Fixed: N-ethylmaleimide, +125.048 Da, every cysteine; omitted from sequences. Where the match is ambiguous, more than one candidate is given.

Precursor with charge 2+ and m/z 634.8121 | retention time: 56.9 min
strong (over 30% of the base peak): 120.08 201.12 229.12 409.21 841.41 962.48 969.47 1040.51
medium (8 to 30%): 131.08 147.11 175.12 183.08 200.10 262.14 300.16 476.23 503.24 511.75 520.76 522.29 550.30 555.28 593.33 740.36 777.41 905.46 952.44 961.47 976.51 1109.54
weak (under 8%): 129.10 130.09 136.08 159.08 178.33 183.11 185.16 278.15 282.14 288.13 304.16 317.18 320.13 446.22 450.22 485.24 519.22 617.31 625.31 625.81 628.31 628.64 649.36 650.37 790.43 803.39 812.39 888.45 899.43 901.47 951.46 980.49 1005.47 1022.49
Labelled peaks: 147.11: y1 +K | 262.14: y2 +D | 409.21: y3 +F | 522.29: y4 +I | 593.33: y5 +A | 740.36: y6 +M(+15.99) | 841.41: y7 +T | 969.47: y8 +Q | 485.24: y8²⁺ | 1040.51: y9 +A | 520.76: y9²⁺ | 229.12: b2 +DL | 300.16: b3 +A | 129.10: y1-H2O | 130.09: y1-NH3 | 777.41: y7-CH4SO | 951.46: y8-H2O | 952.44: y8-NH3 | 476.23: y8-H2O²⁺ | 976.51: y9-CH4SO | 1022.49: y9-H2O | 511.75: y9-H2O²⁺ | 282.14: b3-H2O | 201.12: a2 | 625.81: precursor-H2O²⁺ | 200.10: internal AQ | 320.13: internal TM(+15.99)A | 120.08: immonium F
Peptide matches:
1. DLAQTM(+15.99)AIFDK (very strong, 99%)
Modifications: oxidation on M6; Calculated monoisotopic mass: 1267.6118 Da; Precursor error: -1.7 ppm; Matched intensity: 68%; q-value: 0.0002; Neutral mass: 1267.610 Da; Order taken from the database: D1-L2

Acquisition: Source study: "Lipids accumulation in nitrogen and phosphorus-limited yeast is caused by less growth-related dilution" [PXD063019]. The study's record names Yarrowia lipolytica and Rhodotorula toruloides. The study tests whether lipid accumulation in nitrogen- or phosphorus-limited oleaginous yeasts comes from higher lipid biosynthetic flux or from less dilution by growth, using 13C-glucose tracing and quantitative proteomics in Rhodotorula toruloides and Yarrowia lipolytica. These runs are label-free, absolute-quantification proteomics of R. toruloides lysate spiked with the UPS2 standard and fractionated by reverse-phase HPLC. Experimental condition: strain: IFO0880; material: cells; method: label-free data-dependent acquisition, Orbitrap Fusion Lumos. For digestion, trypsin was used. Fragmentation mode: HCD.